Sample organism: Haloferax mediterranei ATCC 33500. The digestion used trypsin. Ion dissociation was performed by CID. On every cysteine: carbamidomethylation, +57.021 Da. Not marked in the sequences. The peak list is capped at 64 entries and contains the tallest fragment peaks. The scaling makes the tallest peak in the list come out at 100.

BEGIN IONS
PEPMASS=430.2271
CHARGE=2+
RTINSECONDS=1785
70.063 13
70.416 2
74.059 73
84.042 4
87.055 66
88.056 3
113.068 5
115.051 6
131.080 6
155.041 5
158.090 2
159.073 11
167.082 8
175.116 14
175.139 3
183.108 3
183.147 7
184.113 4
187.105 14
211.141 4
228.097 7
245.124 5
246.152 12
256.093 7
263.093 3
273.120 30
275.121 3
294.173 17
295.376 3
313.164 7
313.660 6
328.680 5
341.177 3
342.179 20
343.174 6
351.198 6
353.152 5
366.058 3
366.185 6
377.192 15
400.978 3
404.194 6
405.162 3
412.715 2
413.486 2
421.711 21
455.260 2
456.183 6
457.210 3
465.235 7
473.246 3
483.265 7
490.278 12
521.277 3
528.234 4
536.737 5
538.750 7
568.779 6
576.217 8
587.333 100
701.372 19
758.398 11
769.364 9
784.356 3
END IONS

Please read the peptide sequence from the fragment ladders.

Precursor neutral mass is 858.440 Da (m/z 430.2271, charge state 2+).

y ions: C-terminus first, starting mass water plus a proton (19.018):
y1 175.116: +156.098 = R
y2 246.152: +71.036 = A
y3 377.192: +131.040 = M
y4 490.278: +113.086 = L/I
y5 587.333: +97.055 = P
y6 701.372: +114.039 = N
y7 758.398: +57.026 = G
MH+ - last y ion: 101.05 = T

b series, N-terminal residue first, counted from a proton (1.007):
b2 159.073: +158.066 = possibly A + S, or G + T
b3 273.120: +114.047 = N
b5 483.265: +210.145 = possibly L/I + P
Remaining mass between the last b ion and MH+ - H2O: 358.17 = a gap (residues unknown)

This spectrum was matched to TGNPLMAR, which has a computed mass of 858.438 Da. Caveat: nothing in these steps tells L from I.

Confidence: high
Ion assignments:
70.063  imm. P
74.059  a1
87.055  imm. N
131.080  a2
158.090  y1-17
159.073  b2
175.116  y1
245.124  a3
246.152  y2
256.093  b3-17
273.120  b3
294.173  y5^2
351.198  y6^2
353.152  b4-17
377.192  y3
421.711  precursor-17^2
455.260  a5
473.246  y4-17
483.265  b5
490.278  y4
587.333  y5
701.372  y6
758.398  y7